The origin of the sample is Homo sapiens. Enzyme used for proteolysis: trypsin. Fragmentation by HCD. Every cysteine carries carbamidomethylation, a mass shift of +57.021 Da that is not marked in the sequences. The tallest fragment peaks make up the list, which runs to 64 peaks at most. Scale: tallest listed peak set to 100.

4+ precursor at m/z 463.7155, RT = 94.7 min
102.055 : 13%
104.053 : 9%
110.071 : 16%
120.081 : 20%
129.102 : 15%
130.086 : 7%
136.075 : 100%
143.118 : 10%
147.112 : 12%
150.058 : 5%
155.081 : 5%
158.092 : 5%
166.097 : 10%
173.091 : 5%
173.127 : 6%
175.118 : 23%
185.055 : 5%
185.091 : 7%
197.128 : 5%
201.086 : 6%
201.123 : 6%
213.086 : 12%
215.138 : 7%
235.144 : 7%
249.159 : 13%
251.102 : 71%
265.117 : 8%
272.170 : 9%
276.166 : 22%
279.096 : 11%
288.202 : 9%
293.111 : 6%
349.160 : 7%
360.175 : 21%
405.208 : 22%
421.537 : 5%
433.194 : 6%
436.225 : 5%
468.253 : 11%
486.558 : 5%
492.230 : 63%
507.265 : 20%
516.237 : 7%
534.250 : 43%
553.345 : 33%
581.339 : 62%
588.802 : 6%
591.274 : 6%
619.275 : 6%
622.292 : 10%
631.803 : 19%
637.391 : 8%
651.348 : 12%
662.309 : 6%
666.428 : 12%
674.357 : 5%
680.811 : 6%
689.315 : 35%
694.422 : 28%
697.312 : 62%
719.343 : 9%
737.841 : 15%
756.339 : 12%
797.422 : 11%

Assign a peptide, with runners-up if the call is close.
DYVPDSYRHPDAFGGR [0.99]

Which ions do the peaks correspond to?
175.118 -> y1 | 436.225 -> y4 | 507.265 -> y5 | 622.292 -> y6 | 719.343 -> y7 | 360.175 -> y7++ | 631.803 -> y11++ | 421.537 -> y11+++ | 689.315 -> y12++ | 737.841 -> y13++ | 492.230 -> y13+++ | 279.096 -> b2 | 158.092 -> y1-NH3 | 251.102 -> a2 | 185.091 -> internal PD-CO | 197.128 -> internal VP | 213.086 -> internal PD | 756.339 -> internal PDSYRH | 110.071 -> immonium H | 120.081 -> immonium F | 136.075 -> immonium Y

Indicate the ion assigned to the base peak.
Identity of m/z 136.075: immonium Y - the immonium ion of tyrosine.

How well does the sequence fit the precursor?
Calculation gives m/z 463.7157, hence an error of -0.4 ppm.

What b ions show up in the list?
b2.